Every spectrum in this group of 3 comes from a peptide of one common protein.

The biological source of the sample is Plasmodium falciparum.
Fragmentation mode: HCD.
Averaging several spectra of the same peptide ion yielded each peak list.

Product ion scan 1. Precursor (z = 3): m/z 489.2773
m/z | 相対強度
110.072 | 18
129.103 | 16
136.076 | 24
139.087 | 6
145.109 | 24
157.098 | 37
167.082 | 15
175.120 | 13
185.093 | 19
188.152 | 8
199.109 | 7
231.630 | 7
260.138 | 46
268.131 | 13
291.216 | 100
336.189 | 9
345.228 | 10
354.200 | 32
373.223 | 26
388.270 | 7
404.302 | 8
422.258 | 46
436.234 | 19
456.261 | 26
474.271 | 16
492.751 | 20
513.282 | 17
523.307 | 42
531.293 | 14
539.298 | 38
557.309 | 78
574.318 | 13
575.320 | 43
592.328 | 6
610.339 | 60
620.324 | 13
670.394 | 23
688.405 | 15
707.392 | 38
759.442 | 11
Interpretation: [iTRAQ4plex]-DITTLAPSTMK[iTRAQ4plex]
Match probability: 0.99
Close rivals: none close
Peak assignments:
m/z 145.109: tag ion
m/z 157.098: PS-CO internal
m/z 167.082: PS-H2O internal
m/z 185.093: PS internal
m/z 260.138: b1
m/z 291.216: y1
m/z 345.228: a2
m/z 354.200: y5(2+)
m/z 373.223: b2
m/z 422.258: y2
m/z 456.261: b3-H2O
m/z 474.271: b3
m/z 523.307: y3
m/z 557.309: b4-H2O
m/z 575.320: b4
m/z 592.328: y4-H2O
m/z 610.339: y4
m/z 670.394: b5-H2O
m/z 688.405: b5
m/z 707.392: y5
m/z 759.442: b6

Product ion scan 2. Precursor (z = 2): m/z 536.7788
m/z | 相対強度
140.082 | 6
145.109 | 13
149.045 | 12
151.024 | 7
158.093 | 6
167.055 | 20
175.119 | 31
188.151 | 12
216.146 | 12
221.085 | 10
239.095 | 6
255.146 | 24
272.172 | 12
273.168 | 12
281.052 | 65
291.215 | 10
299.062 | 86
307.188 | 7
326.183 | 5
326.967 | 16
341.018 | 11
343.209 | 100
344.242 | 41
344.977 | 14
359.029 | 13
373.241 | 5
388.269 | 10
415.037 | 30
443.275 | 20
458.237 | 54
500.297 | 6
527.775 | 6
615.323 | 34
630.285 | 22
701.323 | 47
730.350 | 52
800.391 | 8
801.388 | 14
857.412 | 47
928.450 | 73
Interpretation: [iTRAQ4plex]-AGVAGDDAPR
Match probability: 0.99
Close rivals: none close
Peak assignments:
m/z 145.109: tag ion
m/z 158.093: y1-NH3
m/z 175.119: y1
m/z 188.151: a1
m/z 216.146: b1
m/z 255.146: y2-NH3
m/z 272.172: y2
m/z 273.168: b2
m/z 326.183: y3-NH3
m/z 343.209: y3
m/z 344.242: a3
m/z 443.275: b4
m/z 458.237: y4
m/z 500.297: b5
m/z 527.775: parent-H2O(2+)
m/z 615.323: b6
m/z 630.285: y6
m/z 701.323: y7
m/z 730.350: b7
m/z 800.391: y8
m/z 801.388: b8
m/z 857.412: y9

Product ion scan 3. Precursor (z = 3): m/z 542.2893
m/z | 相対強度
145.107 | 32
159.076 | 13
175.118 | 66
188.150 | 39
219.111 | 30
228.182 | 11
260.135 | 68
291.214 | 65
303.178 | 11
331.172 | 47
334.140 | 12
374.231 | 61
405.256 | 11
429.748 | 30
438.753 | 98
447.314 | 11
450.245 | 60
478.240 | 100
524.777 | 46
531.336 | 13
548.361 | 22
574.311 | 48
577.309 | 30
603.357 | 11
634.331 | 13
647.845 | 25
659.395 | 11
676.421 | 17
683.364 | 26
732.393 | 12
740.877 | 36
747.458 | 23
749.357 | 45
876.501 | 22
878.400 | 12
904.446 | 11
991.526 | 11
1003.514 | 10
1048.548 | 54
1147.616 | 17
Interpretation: [iTRAQ4plex]-DAFVGDEAQTK[iTRAQ4plex]R
Match probability: 0.99
Close rivals: none close
Peak assignments:
m/z 145.107: tag ion
m/z 175.118: y1
m/z 219.111: AF internal
m/z 260.135: b1
m/z 303.178: a2
m/z 331.172: b2
m/z 374.231: y5(2+)
m/z 429.748: y6-H2O(2+)
m/z 438.753: y6(2+)
m/z 447.314: y2
m/z 450.245: a3
m/z 478.240: b3
m/z 524.777: y8(2+)
m/z 531.336: y3-NH3
m/z 548.361: y3
m/z 574.311: y9(2+)
m/z 577.309: b4
m/z 634.331: b5
m/z 647.845: y10(2+)
m/z 659.395: y4-NH3
m/z 676.421: y4
m/z 683.364: y11(2+)
m/z 747.458: y5
m/z 749.357: b6
m/z 876.501: y6
m/z 878.400: b7
m/z 991.526: y7
m/z 1048.548: y8
m/z 1147.616: y9

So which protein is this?
Actin-1 (ACT1, Q8I4X0).

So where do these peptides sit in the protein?
AGVAGDDAPR (20-29), DAFVGDEAQTKR (52-63), DITTLAPSTMK (317-327).

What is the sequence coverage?
The covered part amounts to 33 of 376 residues (9%).